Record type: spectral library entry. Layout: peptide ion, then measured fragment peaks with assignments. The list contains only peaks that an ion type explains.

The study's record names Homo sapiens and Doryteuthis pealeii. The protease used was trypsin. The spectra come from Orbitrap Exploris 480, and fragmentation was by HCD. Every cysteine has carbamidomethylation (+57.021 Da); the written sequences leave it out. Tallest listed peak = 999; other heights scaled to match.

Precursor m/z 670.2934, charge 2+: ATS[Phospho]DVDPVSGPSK
145.097 : 267 a2
147.113 : 134 y1
155.081 : 87 b2-H2O
173.092 : 274 b2
197.128 : 41 internal PV
215.102 : 40 internal DV
234.144 : 59 y2
242.113 : 46 b3-H3PO4
284.160 : 40 internal PVS
313.187 : 38 y3-H2O
331.197 : 197 y3
336.190 : 103 y7++
340.089 : 40 b3
357.140 : 145 b4-H3PO4
388.219 : 402 y4
455.116 : 159 b4
457.239 : 39 y5-H2O
475.250 : 600 y5
535.260 : 177 y11-H3PO4++
574.318 : 120 y6
653.362 : 68 y7-H2O
768.387 : 48 y8-H2O
786.397 : 999 y8
885.465 : 233 y9
1000.493 : 129 y10
1069.516 : 220 y11-H3PO4
1167.493 : 73 y11
Assignment confidence: almost certain

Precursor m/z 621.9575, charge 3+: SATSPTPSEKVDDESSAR
158.092 : 53 y1-NH3
159.076 : 384 b2
161.092 : 89 internal TS-CO
171.076 : 156 internal TS-H2O
171.113 : 159 internal PT-CO
175.119 : 159 y1
181.097 : 49 internal PT-H2O
189.087 : 68 internal TS
199.107 : 195 internal PT
215.103 : 54 internal VD
242.113 : 155 b3-H2O
260.124 : 81 b3
314.134 : 58 internal PSE
329.145 : 144 b4-H2O
420.219 : 97 y4
442.229 : 115 internal PSEK
503.744 : 60 y9++
549.263 : 121 y5
559.260 : 52 y10-H2O++
611.783 : 47 y11++
651.301 : 73 y12-H2O++
660.306 : 999 y12++
664.290 : 117 y6
701.825 : 77 y13-H2O++
710.831 : 154 y13++
750.351 : 96 y14-H2O++
759.355 : 248 y14++
779.314 : 286 y7
802.873 : 214 y15++
853.401 : 61 y16++
878.383 : 245 y8
1006.475 : 119 y9
1135.521 : 54 y10
1222.547 : 66 y11
1319.604 : 235 y12
Assignment confidence: almost certain

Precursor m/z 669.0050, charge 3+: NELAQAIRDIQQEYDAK
200.103 : 107 internal AQ
200.139 : 110 y2-H2O
216.098 : 812 a2
218.150 : 764 y2
226.082 : 342 b2-H2O
227.067 : 49 b2-NH3
244.093 : 943 b2
313.187 : 83 internal LAQ
329.182 : 52 a3
333.176 : 205 y3
340.150 : 86 b3-NH3
357.177 : 420 b3
428.216 : 64 b4
496.240 : 237 y4
625.281 : 111 y5
633.308 : 55 y10++
633.811 : 58 y10++ 13C
689.852 : 128 y11++
725.368 : 296 y12++
736.318 : 50 y6-NH3
753.342 : 97 y6
780.888 : 122 y13-NH3++
789.400 : 303 y13++
824.917 : 999 y14++
872.950 : 110 y15-NH3++
881.460 : 627 y15++
881.960 : 804 y15++ 13C
896.495 : 85 b8
994.482 : 66 y8
Assignment confidence: almost certain

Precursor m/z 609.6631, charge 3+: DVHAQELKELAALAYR
175.119 : 302 y1
187.108 : 328 a2
197.090 : 149 b2-H2O
329.145 : 558 internal AQE
352.162 : 406 b3
385.207 : 95 internal ELAA
409.219 : 167 y3
423.200 : 119 b4
442.228 : 143 internal AQEL
522.304 : 189 y4
525.761 : 148 b9++
538.298 : 186 y14+++
593.341 : 430 y5
664.378 : 999 y6
680.298 : 397 b6
777.462 : 474 y7
793.388 : 371 b7
806.946 : 138 y14++
906.502 : 561 y8
1034.594 : 116 y9
Assignment confidence: almost certain

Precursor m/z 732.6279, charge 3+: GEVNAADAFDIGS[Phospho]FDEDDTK
158.093 : 64 internal NA-CO
159.076 : 272 a2
171.113 : 79 internal IG
186.087 : 144 internal NA
186.124 : 55 internal VN-CO
187.071 : 468 b2
189.087 : 50 internal DT-CO
191.118 : 53 internal AF-CO
201.123 : 194 internal EV-CO
214.119 : 137 internal VN
217.082 : 70 internal DT
219.113 : 49 internal AF
229.118 : 47 internal EV
248.161 : 299 y2
257.124 : 87 internal NAA
258.108 : 158 internal AAD
263.102 : 117 internal FD
285.156 : 74 internal VNA
286.140 : 122 b3
329.146 : 56 internal AADA
334.140 : 110 internal DAF
363.188 : 76 y3
372.151 : 141 internal NAAD
449.166 : 89 internal DAFD
454.193 : 71 b5-NH3
471.220 : 138 b5
478.214 : 152 y4
498.201 : 266 y9-H3PO4++
525.230 : 66 b6-NH3
542.255 : 79 b6
589.246 : 50 y5-H2O
607.256 : 186 y5
657.284 : 76 b7
722.283 : 303 y6
728.321 : 71 b8
869.352 : 162 y7
938.372 : 164 y8-H3PO4
990.411 : 75 b10
995.395 : 999 y9-H3PO4
1036.354 : 45 y8
1093.373 : 91 y9
1108.475 : 148 y10-H3PO4
1223.507 : 199 y11-H3PO4
1370.579 : 61 y12-H3PO4
Assignment confidence: almost certain